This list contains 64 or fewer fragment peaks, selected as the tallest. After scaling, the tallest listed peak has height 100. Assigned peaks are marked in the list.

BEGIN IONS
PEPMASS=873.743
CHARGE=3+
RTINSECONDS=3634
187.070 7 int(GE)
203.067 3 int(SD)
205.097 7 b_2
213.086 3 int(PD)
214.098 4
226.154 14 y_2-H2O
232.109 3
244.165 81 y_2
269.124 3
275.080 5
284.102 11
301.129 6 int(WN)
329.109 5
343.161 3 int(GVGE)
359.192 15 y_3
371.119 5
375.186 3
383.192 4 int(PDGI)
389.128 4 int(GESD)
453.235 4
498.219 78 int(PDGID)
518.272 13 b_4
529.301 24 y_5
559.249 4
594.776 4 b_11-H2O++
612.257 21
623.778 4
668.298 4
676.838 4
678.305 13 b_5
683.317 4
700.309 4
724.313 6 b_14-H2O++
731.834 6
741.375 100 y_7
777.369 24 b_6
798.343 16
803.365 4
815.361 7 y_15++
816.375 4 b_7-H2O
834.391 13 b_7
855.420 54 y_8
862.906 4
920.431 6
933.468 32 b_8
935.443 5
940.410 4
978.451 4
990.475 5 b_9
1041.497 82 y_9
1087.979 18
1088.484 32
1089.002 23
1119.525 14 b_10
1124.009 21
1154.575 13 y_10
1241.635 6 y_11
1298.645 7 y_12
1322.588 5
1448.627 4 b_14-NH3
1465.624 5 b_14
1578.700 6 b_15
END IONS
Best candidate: FGAK[GG]C[Carbamidomethyl]VGVGESDGSIWNPDGIDPK, almost certain
Cleavages seen: 17 of 23 | Precursor neutral mass: 2618.207 Da | Order not fixed by the main ion series: F1-G2, A3-K4, S11-D12, P18-D19, G20-I21, P23-K24

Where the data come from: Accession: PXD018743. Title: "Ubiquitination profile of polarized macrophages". The material is from Mus musculus. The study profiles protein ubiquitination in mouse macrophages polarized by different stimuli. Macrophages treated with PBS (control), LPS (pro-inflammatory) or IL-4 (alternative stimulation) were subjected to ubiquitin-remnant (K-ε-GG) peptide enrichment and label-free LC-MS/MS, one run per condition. Sample details: material: macrophages; treatment: lipopolysaccharide; extract: K-ε-GG ubiquitin remnant peptide enrichment. For digestion, trypsin was used. Mass spectrometer Q Exactive, fragmentation HCD.